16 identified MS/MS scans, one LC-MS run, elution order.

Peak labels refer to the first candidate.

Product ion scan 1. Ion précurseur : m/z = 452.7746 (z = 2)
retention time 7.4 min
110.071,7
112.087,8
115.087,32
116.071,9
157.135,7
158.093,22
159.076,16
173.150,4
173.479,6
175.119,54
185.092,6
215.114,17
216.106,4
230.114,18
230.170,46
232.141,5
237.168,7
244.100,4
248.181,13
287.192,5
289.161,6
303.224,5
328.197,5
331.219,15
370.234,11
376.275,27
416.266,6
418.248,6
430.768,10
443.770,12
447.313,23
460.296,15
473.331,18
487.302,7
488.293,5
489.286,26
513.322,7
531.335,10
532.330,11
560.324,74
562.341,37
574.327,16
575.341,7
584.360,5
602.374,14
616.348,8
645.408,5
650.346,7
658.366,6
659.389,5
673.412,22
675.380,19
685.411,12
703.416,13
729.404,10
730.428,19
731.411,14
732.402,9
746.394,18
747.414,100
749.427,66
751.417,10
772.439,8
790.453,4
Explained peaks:
175.12 → y1
232.14 → y2
416.27 → y4
487.30 → y5
574.33 → y6
331.22 → b1
418.25 → b2
489.29 → b3
560.32 → b4
673.41 → b5
730.43 → b6
158.09 → y1-NH3
215.11 → y2-NH3
328.20 → y3-NH3
303.22 → a1
532.33 → a4
443.77 → p-H2O++
230.11 → int SAA
112.09 → imm(R-NH3)
230.17 → cleaved tag
Proposed peptides: {"[TMT6plex]-TSAALGR": "confident"}
PTMs: a TMT 6/10/11-plex tag on the N-terminus | Molecular formula: C35[13C]4H70N11[15N]O12 | Share of listed intensity explained: 38% | Cleavages seen: 6 of 6 | Observed mass: 903.535 Da | Order not shown by the fragments: none

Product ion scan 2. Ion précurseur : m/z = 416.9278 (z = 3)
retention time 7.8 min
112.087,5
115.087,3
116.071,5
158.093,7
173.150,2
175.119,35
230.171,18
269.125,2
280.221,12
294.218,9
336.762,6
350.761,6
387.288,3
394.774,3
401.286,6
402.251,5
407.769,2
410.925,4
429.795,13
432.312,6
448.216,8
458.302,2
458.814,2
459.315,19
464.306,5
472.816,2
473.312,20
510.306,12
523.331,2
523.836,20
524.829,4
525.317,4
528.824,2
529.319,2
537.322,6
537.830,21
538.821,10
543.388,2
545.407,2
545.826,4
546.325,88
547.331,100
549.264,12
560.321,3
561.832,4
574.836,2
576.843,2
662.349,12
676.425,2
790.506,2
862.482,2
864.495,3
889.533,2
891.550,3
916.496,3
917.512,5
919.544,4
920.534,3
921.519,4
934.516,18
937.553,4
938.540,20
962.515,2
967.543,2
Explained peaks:
175.12 → y1
448.22 → y4
549.26 → y5
662.35 → y6
294.22 → b1++
350.76 → b2++
401.29 → b3++
429.80 → b4++
473.31 → b5++
537.83 → b6++
158.09 → y1-NH3
464.31 → b5-H2O++
528.82 → b6-H2O++
529.32 → b6-NH3++
410.93 → p-H2O+++
112.09 → imm(R-NH3)
230.17 → cleaved tag
Proposed peptides: {"[TMT6plex]-K[TMT6plex]LTGSER": "confident"}
PTMs: a TMT 6/10/11-plex tag on the N-terminus and a TMT 6/10/11-plex tag on K1 | Molecular formula: C48[13C]8H99N13[15N]2O16 | Share of listed intensity explained: 31% | Cleavages seen: 6 of 6 | Observed mass: 1247.762 Da | Order not shown by the fragments: none

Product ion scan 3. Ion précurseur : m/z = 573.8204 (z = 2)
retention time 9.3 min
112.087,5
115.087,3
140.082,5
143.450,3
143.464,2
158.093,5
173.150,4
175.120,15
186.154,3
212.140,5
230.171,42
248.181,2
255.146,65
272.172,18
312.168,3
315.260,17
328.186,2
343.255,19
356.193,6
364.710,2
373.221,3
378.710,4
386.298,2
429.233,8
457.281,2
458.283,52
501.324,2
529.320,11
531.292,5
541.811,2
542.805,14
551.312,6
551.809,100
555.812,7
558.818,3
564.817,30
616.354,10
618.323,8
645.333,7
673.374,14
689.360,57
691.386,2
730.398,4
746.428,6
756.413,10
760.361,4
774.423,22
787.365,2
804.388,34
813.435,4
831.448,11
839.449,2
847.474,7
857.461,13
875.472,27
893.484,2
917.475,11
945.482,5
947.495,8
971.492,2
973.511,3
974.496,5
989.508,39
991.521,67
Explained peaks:
175.12 → y1
272.17 → y2
373.22 → y3
531.29 → y5
618.32 → y6
689.36 → y7
804.39 → y8
343.26 → b1
458.28 → b2
529.32 → b3
616.35 → b4
673.37 → b5
774.42 → b6
875.47 → b7
158.09 → y1-NH3
255.15 → y2-NH3
356.19 → y3-NH3
787.37 → y8-NH3
756.41 → b6-H2O
857.46 → b7-H2O
315.26 → a1
501.32 → a3
746.43 → a6
847.47 → a7
564.82 → p-H2O++
112.09 → imm(R-NH3)
230.17 → cleaved tag
Proposed peptides: {"[TMT6plex]-IDASGTTPR": "confident"}
PTMs: a TMT 6/10/11-plex tag on the N-terminus | Molecular formula: C45[13C]4H84N13[15N]O17 | Share of listed intensity explained: 59% | Cleavages seen: 8 of 8 | Observed mass: 1145.626 Da | Order not shown by the fragments: none

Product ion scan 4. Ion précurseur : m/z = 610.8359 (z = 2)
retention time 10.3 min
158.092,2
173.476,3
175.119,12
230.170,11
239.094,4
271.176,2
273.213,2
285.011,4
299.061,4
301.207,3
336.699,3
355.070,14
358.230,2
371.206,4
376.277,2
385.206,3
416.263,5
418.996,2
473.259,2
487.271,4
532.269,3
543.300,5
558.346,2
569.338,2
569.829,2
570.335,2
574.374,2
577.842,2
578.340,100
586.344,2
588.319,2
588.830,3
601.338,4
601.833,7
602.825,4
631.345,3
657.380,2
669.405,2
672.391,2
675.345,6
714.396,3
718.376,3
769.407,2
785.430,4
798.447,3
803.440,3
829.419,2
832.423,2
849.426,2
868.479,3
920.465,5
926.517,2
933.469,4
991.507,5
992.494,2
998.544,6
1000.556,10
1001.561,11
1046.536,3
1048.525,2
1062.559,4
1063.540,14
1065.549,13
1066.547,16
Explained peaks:
175.12 → y1
849.43 → y7
920.47 → y8
301.21 → b1
631.35 → b4
718.38 → b5
832.42 → b6
933.47 → b7
158.09 → y1-NH3
271.18 → y2-NH3
273.21 → a1
601.83 → p-H2O++
230.17 → cleaved tag
Proposed peptides: {"[TMT6plex]-AAC[Carbamidomethyl]VSNTIR": "fairly confident"}
PTMs: a TMT 6/10/11-plex tag on the N-terminus and carbamidomethylation on C3 | Molecular formula: C47[13C]4H90N15[15N]O16S | Share of listed intensity explained: 15% | Cleavages seen: 7 of 8 | Observed mass: 1219.657 Da | Order not shown by the fragments: C3-V4

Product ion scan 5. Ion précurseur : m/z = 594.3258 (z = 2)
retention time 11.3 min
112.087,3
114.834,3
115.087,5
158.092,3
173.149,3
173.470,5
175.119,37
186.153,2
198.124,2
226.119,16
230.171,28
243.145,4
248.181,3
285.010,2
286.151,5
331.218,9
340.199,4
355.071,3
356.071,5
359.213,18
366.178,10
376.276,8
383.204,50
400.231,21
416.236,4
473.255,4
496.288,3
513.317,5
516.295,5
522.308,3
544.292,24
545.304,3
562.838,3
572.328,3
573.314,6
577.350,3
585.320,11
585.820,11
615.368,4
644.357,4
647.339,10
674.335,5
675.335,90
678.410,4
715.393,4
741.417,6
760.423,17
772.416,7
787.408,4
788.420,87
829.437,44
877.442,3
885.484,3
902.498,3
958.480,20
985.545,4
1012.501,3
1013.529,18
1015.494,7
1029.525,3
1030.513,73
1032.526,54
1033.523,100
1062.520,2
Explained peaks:
175.12 → y1
400.23 → y3
513.32 → y4
644.36 → y5
715.39 → y6
772.42 → y7
829.44 → y8
359.21 → b1
416.24 → b2
473.26 → b3
544.29 → b4
675.34 → b5
788.42 → b6
1013.53 → b8
158.09 → y1-NH3
286.15 → y2-NH3
383.20 → y3-NH3
496.29 → y4-NH3
331.22 → a1
516.30 → a4
647.34 → a5
760.42 → a6
585.32 → p-H2O++
198.12 → int PQ-CO
226.12 → int PQ
112.09 → imm(R-NH3)
230.17 → cleaved tag
585.82 → p-H2O++ isotope
Proposed peptides: {"[TMT6plex]-EGGAMIPQR": "confident"}
PTMs: a TMT 6/10/11-plex tag on the N-terminus | Molecular formula: C47[13C]4H87N14[15N]O15S | Share of listed intensity explained: 59% | Cleavages seen: 7 of 8 | Observed mass: 1186.637 Da | Order not shown by the fragments: P7-Q8

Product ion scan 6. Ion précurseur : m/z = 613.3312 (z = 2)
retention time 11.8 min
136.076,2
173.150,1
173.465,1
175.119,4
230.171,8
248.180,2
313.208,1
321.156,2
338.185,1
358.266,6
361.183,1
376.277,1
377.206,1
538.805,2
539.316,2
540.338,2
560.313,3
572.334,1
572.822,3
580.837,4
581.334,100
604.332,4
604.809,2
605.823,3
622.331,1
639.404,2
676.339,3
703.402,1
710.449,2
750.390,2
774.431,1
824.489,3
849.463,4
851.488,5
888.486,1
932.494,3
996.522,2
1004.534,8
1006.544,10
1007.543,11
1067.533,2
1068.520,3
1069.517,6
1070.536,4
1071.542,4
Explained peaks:
175.12 → y1
338.19 → y2
622.33 → y5
750.39 → y6
849.46 → y7
377.21 → b1
604.33 → b3
703.40 → b4
774.43 → b5
888.49 → b6
321.16 → y2-NH3
540.34 → b3-CH4SO
639.40 → b4-CH4SO
824.49 → b6-CH4SO
581.33 → p-CH4SO++
136.08 → imm(Y)
230.17 → cleaved tag
Proposed peptides: {"[TMT6plex]-M[Oxidation]VQVANYR": "fairly confident"}
PTMs: a TMT 6/10/11-plex tag on the N-terminus and oxidation on M1 | Molecular formula: C50[13C]4H89N14[15N]O15S | Share of listed intensity explained: 59% | Cleavages seen: 7 of 7 | Observed mass: 1224.648 Da | Order not shown by the fragments: none

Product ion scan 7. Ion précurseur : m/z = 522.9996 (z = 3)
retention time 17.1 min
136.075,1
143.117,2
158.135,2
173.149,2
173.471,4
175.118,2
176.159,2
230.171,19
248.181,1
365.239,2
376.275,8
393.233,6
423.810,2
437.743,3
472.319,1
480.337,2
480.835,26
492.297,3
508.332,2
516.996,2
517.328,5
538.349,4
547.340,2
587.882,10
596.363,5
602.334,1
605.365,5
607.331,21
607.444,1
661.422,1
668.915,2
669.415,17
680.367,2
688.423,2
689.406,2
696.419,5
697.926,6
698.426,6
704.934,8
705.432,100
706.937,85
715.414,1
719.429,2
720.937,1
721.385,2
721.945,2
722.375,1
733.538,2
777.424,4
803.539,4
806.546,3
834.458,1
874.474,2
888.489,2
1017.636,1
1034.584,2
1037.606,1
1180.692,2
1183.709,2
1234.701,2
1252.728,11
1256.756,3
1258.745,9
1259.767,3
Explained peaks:
376.28 → y1
733.54 → y2
423.81 → y3++
480.84 → y4++
538.35 → y5++
587.88 → y6++
393.23 → b1
492.30 → b2
607.33 → b3
834.46 → b5
596.36 → b6++
472.32 → y4-NH3++
365.24 → a1
517.00 → p-H2O+++
517.33 → p-NH3+++
136.08 → imm(Y)
230.17 → cleaved tag
Proposed peptides: {"[TMT6plex]-YVDNLK[TMT6plex]K[TMT6plex]": "confident"}
PTMs: a TMT 6/10/11-plex tag on the N-terminus, a TMT 6/10/11-plex tag on K6 and a TMT 6/10/11-plex tag on K7 | Molecular formula: C64[13C]12H126N13[15N]3O18 | Share of listed intensity explained: 26% | Cleavages seen: 6 of 6 | Observed mass: 1565.977 Da | Order not shown by the fragments: none

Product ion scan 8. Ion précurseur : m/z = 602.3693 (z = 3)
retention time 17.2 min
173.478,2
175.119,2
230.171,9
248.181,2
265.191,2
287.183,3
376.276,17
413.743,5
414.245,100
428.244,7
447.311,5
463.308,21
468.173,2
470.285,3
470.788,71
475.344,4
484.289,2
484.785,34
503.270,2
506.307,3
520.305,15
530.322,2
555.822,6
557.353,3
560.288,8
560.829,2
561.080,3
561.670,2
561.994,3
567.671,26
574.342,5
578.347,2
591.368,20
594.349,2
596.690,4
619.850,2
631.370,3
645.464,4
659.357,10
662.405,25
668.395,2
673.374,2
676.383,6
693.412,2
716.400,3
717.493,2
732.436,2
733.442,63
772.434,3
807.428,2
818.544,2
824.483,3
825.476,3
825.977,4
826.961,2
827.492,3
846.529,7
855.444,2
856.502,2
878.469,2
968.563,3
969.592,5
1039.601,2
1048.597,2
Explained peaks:
376.28 → y1
447.31 → y2
578.35 → y3
807.43 → y5
878.47 → y6
557.35 → b7++
596.69 → p-NH3+++
230.17 → cleaved tag
Proposed peptides: {"[TMT6plex]-K[TMT6plex]AAVVADNMAK[TMT6plex]": "fairly confident"}
PTMs: a TMT 6/10/11-plex tag on the N-terminus, a TMT 6/10/11-plex tag on K1 and a TMT 6/10/11-plex tag on K11 | Molecular formula: C71[13C]12H144N17[15N]3O21S | Share of listed intensity explained: 7% | Cleavages seen: 6 of 10 | Observed mass: 1804.086 Da | Order not shown by the fragments: K1-V5

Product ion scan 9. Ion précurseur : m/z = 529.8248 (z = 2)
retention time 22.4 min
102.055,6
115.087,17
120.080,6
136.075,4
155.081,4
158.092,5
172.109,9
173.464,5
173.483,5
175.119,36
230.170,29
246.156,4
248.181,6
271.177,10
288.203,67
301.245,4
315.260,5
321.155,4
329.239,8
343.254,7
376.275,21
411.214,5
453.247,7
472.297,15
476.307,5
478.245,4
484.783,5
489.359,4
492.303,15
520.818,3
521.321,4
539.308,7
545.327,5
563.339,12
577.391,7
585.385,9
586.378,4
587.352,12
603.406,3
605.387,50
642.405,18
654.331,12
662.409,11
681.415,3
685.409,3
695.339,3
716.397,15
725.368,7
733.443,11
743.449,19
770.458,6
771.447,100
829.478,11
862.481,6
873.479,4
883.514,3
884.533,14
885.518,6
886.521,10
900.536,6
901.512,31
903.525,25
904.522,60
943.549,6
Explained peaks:
175.12 → y1
288.20 → y2
587.35 → y5
716.40 → y6
343.25 → b1
472.30 → b2
585.39 → b3
642.41 → b4
771.45 → b5
884.53 → b6
158.09 → y1-NH3
271.18 → y2-NH3
315.26 → a1
743.45 → a5
520.82 → p-H2O++
102.06 → imm(E)
230.17 → cleaved tag
521.32 → p-H2O++ isotope
Proposed peptides: {"[TMT6plex]-LELGEIR": "fairly confident"}
PTMs: a TMT 6/10/11-plex tag on the N-terminus | Molecular formula: C44[13C]4H84N11[15N]O14 | Share of listed intensity explained: 45% | Cleavages seen: 6 of 6 | Observed mass: 1057.635 Da | Order not shown by the fragments: none

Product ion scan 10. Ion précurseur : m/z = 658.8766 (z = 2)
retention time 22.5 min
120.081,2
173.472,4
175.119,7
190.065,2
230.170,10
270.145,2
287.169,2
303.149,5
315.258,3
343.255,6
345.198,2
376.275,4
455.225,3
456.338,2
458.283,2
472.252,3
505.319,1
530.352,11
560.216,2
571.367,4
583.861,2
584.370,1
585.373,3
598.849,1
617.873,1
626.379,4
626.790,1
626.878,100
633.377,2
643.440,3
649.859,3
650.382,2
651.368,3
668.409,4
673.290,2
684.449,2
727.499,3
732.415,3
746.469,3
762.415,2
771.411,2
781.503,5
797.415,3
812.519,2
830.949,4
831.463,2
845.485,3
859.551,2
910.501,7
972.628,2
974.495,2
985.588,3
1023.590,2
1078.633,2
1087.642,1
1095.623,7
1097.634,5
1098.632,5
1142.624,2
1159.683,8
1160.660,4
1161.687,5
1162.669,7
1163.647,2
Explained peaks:
175.12 → y1
472.25 → y4
974.50 → y8
343.26 → b1
456.34 → b2
585.37 → b3
732.42 → b4
845.49 → b5
1142.62 → b8
455.23 → y4-NH3
797.42 → y7-CH4SO
910.50 → y8-CH4SO
781.50 → b5-CH4SO
1078.63 → b8-CH4SO
315.26 → a1
626.88 → p-CH4SO++
649.86 → p-H2O++
230.17 → cleaved tag
Proposed peptides: {"[TMT6plex]-ILEM[Oxidation]IPAER": "fairly confident"}
PTMs: a TMT 6/10/11-plex tag on the N-terminus and oxidation on M4 | Molecular formula: C55[13C]4H102N13[15N]O17S | Share of listed intensity explained: 54% | Cleavages seen: 6 of 8 | Observed mass: 1315.739 Da | Order not shown by the fragments: P6-E8

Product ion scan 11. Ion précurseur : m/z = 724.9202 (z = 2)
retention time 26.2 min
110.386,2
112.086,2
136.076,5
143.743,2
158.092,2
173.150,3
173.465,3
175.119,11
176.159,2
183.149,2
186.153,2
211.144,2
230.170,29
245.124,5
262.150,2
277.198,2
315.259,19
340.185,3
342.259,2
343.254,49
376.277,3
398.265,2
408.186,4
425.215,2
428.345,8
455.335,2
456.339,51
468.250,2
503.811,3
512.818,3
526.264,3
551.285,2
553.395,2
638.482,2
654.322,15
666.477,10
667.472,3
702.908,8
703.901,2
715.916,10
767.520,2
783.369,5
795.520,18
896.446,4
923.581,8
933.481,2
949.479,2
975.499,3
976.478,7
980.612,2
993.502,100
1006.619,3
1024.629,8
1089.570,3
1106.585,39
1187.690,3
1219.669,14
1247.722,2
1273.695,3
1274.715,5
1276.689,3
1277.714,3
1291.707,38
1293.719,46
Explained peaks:
175.12 → y1
262.15 → y2
425.22 → y3
526.26 → y4
654.32 → y5
783.37 → y6
896.45 → y7
993.50 → y8
1106.59 → y9
343.25 → b1
456.34 → b2
553.40 → b3
666.48 → b4
795.52 → b5
923.58 → b6
1024.63 → b7
1187.69 → b8
1274.72 → b9
158.09 → y1-NH3
245.12 → y2-NH3
408.19 → y3-NH3
975.50 → y8-H2O
976.48 → y8-NH3
1089.57 → y9-NH3
1006.62 → b7-H2O
315.26 → a1
428.35 → a2
638.48 → a4
767.52 → a5
715.92 → p-H2O++
183.15 → int LP-CO
211.14 → int LP
340.19 → int PLE
468.25 → int PLEQ
112.09 → imm(R-NH3)
136.08 → imm(Y)
230.17 → cleaved tag
Proposed peptides: {"[TMT6plex]-LLPLEQTYSR": "confident"}
PTMs: a TMT 6/10/11-plex tag on the N-terminus | Molecular formula: C63[13C]4H110N15[15N]O19 | Share of listed intensity explained: 74% | Cleavages seen: 9 of 9 | Observed mass: 1447.826 Da | Order not shown by the fragments: none

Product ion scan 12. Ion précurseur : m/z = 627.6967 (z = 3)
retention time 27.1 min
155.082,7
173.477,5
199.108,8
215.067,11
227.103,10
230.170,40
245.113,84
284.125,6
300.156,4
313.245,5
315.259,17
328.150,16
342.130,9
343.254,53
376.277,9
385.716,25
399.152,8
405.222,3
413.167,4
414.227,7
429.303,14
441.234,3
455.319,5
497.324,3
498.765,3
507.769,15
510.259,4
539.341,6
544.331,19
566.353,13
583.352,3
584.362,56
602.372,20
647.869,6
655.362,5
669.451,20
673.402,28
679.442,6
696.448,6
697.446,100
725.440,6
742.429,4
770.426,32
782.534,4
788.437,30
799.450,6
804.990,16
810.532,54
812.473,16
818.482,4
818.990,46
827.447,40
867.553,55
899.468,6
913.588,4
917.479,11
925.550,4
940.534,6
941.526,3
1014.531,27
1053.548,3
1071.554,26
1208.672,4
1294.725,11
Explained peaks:
245.11 → y2
602.37 → y3
673.40 → y4
788.44 → y5
917.48 → y6
1014.53 → y7
507.77 → y7++
1071.55 → y8
343.25 → b1
497.32 → b3
584.36 → b4
697.45 → b5
810.53 → b6
867.55 → b7
1208.67 → b10
818.99 → b12++
227.10 → y2-H2O
770.43 → y5-H2O
385.72 → y5-H2O++
899.47 → y6-H2O
498.77 → y7-H2O++
1053.55 → y8-H2O
566.35 → b4-H2O
315.26 → a1
669.45 → a5
782.53 → a6
155.08 → int PG
284.13 → int GPE
342.13 → int PED
399.15 → int GPED
413.17 → int PEDA
429.30 → int AK[TMT6plex]
455.32 → int K[TMT6plex]P
544.33 → int DAK[TMT6plex]
230.17 → cleaved tag
Proposed peptides: {"[TMT6plex]-IPGSILGPEDAK[TMT6plex]PE": "confident"}
PTMs: a TMT 6/10/11-plex tag on the N-terminus and a TMT 6/10/11-plex tag on K12 | Molecular formula: C79[13C]8H143N17[15N]2O26 | Share of listed intensity explained: 79% | Cleavages seen: 11 of 13 | Observed mass: 1880.068 Da | Order not shown by the fragments: P2-G3, P13-E14

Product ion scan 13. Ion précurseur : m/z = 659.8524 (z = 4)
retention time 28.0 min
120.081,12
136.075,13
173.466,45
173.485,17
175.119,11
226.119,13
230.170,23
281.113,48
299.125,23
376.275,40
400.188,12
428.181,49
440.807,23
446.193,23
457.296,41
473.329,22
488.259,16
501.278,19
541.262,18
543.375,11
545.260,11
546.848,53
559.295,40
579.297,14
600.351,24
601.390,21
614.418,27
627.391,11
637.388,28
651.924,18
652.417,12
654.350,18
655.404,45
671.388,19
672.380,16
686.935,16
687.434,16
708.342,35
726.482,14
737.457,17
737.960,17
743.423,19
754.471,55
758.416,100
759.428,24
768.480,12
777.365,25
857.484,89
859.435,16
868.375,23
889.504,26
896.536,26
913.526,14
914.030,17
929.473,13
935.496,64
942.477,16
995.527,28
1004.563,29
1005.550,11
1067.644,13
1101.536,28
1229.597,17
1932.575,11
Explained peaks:
175.12 → y1
488.26 → y4
559.30 → y5
672.38 → y6
743.42 → y7
929.47 → y9
1101.54 → y11
1229.60 → y12
457.30 → b3
655.40 → b5
754.47 → b6
637.39 → b5-H2O
428.18 → int PGSEG
541.26 → int PGSEGL
230.17 → cleaved tag
Proposed peptides: {"[TMT6plex]-AGVPTVPGSEGLIQGDADAIANAQR": "fairly confident"}
PTMs: a TMT 6/10/11-plex tag on the N-terminus | Molecular formula: C109[13C]4H187N32[15N]O39 | Share of listed intensity explained: 26% | Cleavages seen: 11 of 24 | Observed mass: 2635.380 Da | Order not shown by the fragments: A1-V3, P4-T5, P7-I13, G15-D16, A17-D18, N22-Q24

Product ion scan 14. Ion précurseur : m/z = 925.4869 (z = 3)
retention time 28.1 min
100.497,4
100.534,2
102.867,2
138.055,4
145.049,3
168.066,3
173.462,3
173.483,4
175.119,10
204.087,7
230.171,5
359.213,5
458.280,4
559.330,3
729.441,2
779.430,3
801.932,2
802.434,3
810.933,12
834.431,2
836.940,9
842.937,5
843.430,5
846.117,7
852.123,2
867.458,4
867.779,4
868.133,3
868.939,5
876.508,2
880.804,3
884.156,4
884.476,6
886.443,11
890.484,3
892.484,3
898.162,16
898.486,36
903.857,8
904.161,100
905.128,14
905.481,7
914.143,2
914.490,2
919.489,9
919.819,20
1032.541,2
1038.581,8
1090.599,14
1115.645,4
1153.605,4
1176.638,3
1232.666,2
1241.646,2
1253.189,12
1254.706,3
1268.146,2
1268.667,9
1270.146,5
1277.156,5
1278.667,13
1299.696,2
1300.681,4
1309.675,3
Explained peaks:
175.12 → y1
1038.58 → y6
1153.61 → y7
842.94 → y11++
359.21 → b1
458.28 → b2
559.33 → b3
729.44 → b5
876.51 → b6
1090.60 → b8
868.94 → b13++
1300.68 → b18++
810.93 → y11-CH4SO++
834.43 → y11-NH3++
802.43 → b12-H2O++
904.16 → p-CH4SO+++
919.49 → p-H2O+++
919.82 → p-NH3+++
230.17 → cleaved tag
Proposed peptides: {"[TMT6plex]-EVTLGFVDLM[Oxidation]RDDYVEK[TMT6plex]DR": "confident"}
PTMs: a TMT 6/10/11-plex tag on the N-terminus, oxidation on M10 and a TMT 6/10/11-plex tag on K17 | Molecular formula: C116[13C]8H198N28[15N]2O39S | Share of listed intensity explained: 46% | Cleavages seen: 9 of 18 | Observed mass: 2773.439 Da | Order not shown by the fragments: L4-G5, V7-D8, L9-D12, Y14-D18

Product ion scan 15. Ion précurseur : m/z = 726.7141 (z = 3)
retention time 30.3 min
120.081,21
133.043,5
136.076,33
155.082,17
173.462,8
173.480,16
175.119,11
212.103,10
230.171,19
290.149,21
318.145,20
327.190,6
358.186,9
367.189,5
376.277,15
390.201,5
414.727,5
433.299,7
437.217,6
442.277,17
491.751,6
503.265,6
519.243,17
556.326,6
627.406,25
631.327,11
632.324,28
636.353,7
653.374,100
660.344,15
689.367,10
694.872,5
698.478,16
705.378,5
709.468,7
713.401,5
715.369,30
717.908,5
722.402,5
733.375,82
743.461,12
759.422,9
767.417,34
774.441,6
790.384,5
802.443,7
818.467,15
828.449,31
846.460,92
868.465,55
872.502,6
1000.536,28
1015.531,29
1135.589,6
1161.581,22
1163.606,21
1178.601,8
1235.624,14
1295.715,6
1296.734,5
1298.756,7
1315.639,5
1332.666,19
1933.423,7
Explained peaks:
175.12 → y1
442.28 → y4
556.33 → y5
653.37 → y6
327.19 → y6++
767.42 → y7
868.47 → y8
1015.53 → y9
1178.60 → y10
1235.62 → y11
1332.67 → y12
390.20 → b1
519.24 → b2
632.32 → b3
733.38 → b4
846.46 → b5
1000.54 → b7
1163.61 → b8
636.35 → y6-NH3
1315.64 → y12-NH3
715.37 → b4-H2O
828.45 → b5-H2O
705.38 → a4
818.47 → a5
155.08 → int PG
212.10 → int NP
318.15 → int PGY
120.08 → imm(F)
133.04 → imm(C(cam))
136.08 → imm(Y)
230.17 → cleaved tag
Proposed peptides: {"[TMT6plex]-C[Carbamidomethyl]EITLPGYFTNPNPVAR": "confident"}
PTMs: a TMT 6/10/11-plex tag on the N-terminus and carbamidomethylation on C1 | Molecular formula: C95[13C]4H153N24[15N]O28S | Share of listed intensity explained: 72% | Cleavages seen: 14 of 16 | Observed mass: 2177.120 Da | Order not shown by the fragments: P14-A16

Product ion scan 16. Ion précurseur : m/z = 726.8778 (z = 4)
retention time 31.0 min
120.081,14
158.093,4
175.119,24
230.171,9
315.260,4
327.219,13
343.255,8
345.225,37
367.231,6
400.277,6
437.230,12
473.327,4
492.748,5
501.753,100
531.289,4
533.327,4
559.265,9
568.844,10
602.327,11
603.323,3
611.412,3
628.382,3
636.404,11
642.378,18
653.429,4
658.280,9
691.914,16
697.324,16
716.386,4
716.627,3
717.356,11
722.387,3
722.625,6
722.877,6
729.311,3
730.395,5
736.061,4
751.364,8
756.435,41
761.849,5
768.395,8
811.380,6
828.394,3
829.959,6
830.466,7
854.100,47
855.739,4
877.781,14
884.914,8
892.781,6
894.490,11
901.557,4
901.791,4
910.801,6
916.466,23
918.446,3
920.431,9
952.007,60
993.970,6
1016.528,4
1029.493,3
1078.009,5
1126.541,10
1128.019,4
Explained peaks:
175.12 → y1
345.23 → y3
531.29 → y5
602.33 → y6
717.36 → y7
437.23 → y8++
501.75 → y9++
559.27 → y10++
697.32 → y12++
761.85 → y13++
811.38 → y14++
884.91 → y15++
920.43 → y16++
993.97 → y17++
1029.49 → y18++
1078.01 → y19++
1126.54 → y20++
751.36 → y20+++
343.26 → b1
400.28 → b2
653.43 → b4
327.22 → b4++
533.33 → b8++
568.84 → b9++
642.38 → b10++
691.91 → b11++
756.44 → b12++
829.96 → b13++
894.49 → b14++
952.01 → b15++
1016.53 → b16++
768.40 → b18+++
854.10 → b21+++
877.78 → b22+++
910.80 → b23+++
158.09 → y1-NH3
492.75 → y9-H2O++
636.40 → b4-NH3
367.23 → b5-NH3++
901.56 → b7-NH3
315.26 → a1
722.63 → p-NH3++++
120.08 → imm(F)
230.17 → cleaved tag
722.88 → p-NH3++++ isotope
830.47 → b13++ isotope
Proposed peptides: {"[TMT6plex]-IGPRPPAFAFVEFEDERDAADAVR": "confident"}
PTMs: a TMT 6/10/11-plex tag on the N-terminus | Molecular formula: C128[13C]4H199N34[15N]O39 | Share of listed intensity explained: 87% | Cleavages seen: 21 of 23 | Observed mass: 2903.482 Da | Order not shown by the fragments: P3-R4, A20-D21

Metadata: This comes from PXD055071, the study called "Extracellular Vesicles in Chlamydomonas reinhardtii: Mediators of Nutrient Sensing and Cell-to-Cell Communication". The sample was prepared from Chlamydomonas reinhardtii. The study examines extracellular vesicles released by the green microalga Chlamydomonas reinhardtii at different growth stages and under nitrogen depletion. EV proteomes were compared across logarithmic growth, nitrogen depletion and plateau (stationary) stage cultures, each in triplicate. Sample details: material: extracellular vesicles from culture medium. Digested with trypsin. Mass spectrometer Orbitrap Fusion, fragmentation HCD.